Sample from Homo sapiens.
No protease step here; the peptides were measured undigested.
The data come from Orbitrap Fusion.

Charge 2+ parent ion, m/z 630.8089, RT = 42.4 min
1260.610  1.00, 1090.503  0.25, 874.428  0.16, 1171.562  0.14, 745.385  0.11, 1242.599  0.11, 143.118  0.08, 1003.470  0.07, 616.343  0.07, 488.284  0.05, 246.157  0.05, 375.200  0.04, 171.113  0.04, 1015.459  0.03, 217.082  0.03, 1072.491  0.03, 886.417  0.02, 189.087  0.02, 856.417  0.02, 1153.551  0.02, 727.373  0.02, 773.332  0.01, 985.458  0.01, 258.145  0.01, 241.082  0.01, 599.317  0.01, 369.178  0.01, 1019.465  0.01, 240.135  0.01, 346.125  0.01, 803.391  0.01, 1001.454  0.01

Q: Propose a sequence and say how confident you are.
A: GLSEEEQLERA
Match probability: 99%

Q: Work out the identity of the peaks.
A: 246.157 (y2); 375.200 (y3); 488.284 (y4); 616.343 (y5); 745.385 (y6); 874.428 (y7); 1003.470 (y8); 1090.503 (y9); 171.113 (b2); 258.145 (b3); 773.332 (b7); 886.417 (b8); 1015.459 (b9); 1171.562 (b10); 599.317 (y5-17); 727.373 (y6-18); 856.417 (y7-18); 985.458 (y8-18); 1072.491 (y9-18); 240.135 (b3-18); 369.178 (b4-18); 1153.551 (b10-18); 143.118 (a2); 1260.610 (prec); 189.087 (internal SE-28); 217.082 (internal SE); 346.125 (internal SEE)

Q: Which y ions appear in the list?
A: y2, y3, y4, y5, y6, y7, y8 and y9.

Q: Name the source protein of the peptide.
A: Rhomboid-related protein 4 (RHBDD1, Q8TEB9), residues 267 to 277.